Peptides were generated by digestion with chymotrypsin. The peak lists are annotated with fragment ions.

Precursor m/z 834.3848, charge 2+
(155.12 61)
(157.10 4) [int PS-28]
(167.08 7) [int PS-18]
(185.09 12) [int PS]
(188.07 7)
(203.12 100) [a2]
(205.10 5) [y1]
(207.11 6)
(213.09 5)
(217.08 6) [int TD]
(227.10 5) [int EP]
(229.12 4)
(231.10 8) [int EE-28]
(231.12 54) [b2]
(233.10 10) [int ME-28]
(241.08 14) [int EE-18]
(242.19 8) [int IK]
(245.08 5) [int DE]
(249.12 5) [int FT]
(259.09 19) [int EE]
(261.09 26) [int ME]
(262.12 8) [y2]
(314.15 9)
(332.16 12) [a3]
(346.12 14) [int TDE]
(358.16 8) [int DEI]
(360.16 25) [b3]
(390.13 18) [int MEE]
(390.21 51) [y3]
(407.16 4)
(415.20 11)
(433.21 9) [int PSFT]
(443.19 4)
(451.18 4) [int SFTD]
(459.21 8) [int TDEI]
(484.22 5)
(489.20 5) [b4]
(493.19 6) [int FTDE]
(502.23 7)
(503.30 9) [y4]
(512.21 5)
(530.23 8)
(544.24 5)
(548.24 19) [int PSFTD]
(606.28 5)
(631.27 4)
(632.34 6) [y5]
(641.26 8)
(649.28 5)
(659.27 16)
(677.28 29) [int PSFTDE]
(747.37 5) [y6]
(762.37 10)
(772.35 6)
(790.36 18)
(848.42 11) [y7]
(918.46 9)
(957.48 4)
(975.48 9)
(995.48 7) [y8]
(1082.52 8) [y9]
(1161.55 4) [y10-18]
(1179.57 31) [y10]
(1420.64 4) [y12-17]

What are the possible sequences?
VMEEPSFTDEIKGW (very strong, 99%)